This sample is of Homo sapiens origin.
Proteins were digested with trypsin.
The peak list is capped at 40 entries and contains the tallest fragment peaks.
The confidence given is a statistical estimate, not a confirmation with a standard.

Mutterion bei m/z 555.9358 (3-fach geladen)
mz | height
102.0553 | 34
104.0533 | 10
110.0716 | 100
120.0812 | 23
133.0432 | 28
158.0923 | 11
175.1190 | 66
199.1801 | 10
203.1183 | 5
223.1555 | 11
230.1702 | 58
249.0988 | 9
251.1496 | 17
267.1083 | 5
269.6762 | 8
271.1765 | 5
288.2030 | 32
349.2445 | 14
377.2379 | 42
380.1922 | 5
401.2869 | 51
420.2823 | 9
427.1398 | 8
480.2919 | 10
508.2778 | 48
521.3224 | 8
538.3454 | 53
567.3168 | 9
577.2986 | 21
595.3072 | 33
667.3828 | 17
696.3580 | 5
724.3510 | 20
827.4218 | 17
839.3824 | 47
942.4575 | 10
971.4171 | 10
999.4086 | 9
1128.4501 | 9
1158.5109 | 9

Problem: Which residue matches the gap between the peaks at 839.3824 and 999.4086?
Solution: The distance between the peaks is 160.0262, which fits the residue mass of cysteine (C) with carbamidomethylation, 160.0306.

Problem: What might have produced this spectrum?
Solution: (+229.16)-FMSEDC(+57.02)EHLIR
Match probability: 0.99

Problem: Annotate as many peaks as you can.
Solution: imm E = 102.06, imm M = 104.05, imm H = 110.07, imm F = 120.08, imm C(cam) = 133.04, y1-NH3 = 158.09, y1 = 175.12, internal-HL-CO = 223.16, cleaved tag = 230.17, internal-EH-H2O = 249.10, internal-HL = 251.15, internal-EH = 267.11, y4^2 = 269.68, y2-NH3 = 271.18, y2 = 288.20, a1 = 349.24, b1 = 377.24, internal-EHL = 380.19, y3 = 401.29, internal-C(+57.02)EH = 427.14, b2 = 508.28, y4-NH3 = 521.32, y4 = 538.35, a3 = 567.32, b3-H2O = 577.30, b3 = 595.31, y5 = 667.38, a4 = 696.36, b4 = 724.35, y6 = 827.42, b5 = 839.38, a6 = 971.42, b6 = 999.41, b7 = 1128.45, y9 = 1158.51

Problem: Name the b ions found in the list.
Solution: b1, b2, b3, b4, b5, b6 and b7.

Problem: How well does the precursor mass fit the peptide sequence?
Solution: A theoretical m/z of 555.9357 puts the error at +0.1 ppm.

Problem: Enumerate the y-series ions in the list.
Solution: y1, y2, y3, y4, y5, y6 and y9.

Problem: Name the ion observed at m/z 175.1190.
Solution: The identity of the m/z 175.1190 peak is y1: the last residue (R), charge 1+.